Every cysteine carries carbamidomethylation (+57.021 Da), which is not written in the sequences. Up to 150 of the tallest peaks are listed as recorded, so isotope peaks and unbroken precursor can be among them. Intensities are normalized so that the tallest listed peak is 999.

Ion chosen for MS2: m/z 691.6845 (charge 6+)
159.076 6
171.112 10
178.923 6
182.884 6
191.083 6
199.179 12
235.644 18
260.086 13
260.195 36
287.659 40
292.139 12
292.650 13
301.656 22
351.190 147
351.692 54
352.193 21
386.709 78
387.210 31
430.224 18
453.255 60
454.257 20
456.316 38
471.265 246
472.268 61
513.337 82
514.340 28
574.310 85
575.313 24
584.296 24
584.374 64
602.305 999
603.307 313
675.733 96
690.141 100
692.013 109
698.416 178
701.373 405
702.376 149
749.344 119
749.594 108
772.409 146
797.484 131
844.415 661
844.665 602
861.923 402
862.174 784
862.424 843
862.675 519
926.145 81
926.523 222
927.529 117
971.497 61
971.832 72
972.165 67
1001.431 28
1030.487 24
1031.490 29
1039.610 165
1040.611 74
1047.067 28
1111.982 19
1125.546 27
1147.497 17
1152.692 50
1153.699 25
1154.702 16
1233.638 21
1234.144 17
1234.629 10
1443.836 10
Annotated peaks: y2 +LK (260.20), y4 +PV (456.32), y5 +G (513.34), y6 +A (584.37), y7 +N (698.42), y8 +V (797.48), y9 +E (926.52), y10 +I (1039.61), y11 +L (1152.69), y14 +PGH (1443.84), y22^2 (1233.64), y26^3 (971.50), b5 (471.27), b6 +M (602.31), b6^2 (301.66), b7 +V (701.37), b7^2 (351.19), b8 +A (772.41), b8^2 (386.71), b9^2 +S (430.22), b11 +GD (1031.49), b5-H2O (453.26), b6-H2O (584.30), b6-H2O^2 (292.65), a6 (574.31), internal-AS (159.08), internal-VA (171.11), internal-SGD (260.09), internal-PGH (292.14), b7^2 13C (351.69), b7^2 13C2 (352.19), b8^2 13C (387.21), b5-H2O 13C (454.26), b5 13C (472.27), y5 13C (514.34), a6 13C (575.31), b6 13C (603.31), b7 13C (702.38), y9 13C (927.53), y26^3 13C (971.83), y26^3 13C2 (972.17), y10 13C (1040.61), y11 13C (1153.70), y11 13C2 (1154.70), y22^2 13C (1234.14)
Possible peptides: {"RVAGSMVASGDMAHATHPNYPERHEPGHLIEVNAGPVLK": "highly likely, 90%"}
Monoisotopic mass: 4144.0483 Da; Precursor error: +3.6 ppm; Bond coverage: 18 of 38; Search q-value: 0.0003; Protein: Probable M18 family aminopeptidase 2 (apeB, I7FLC6); Organism: Mycolicibacterium smegmatis; Order not fixed by the main ion series: R1-S5, G10-D11, M12-A13, H14-H17, P18-E25, P26-H28, P36-V37, L38-K39

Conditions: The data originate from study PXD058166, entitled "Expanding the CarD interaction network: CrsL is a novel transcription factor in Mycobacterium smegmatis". The sample is from Mycolicibacterium smegmatis. Protein digestion was performed with trypsin. Peptides were fragmented with HCD and the spectra were recorded on Orbitrap Fusion Lumos.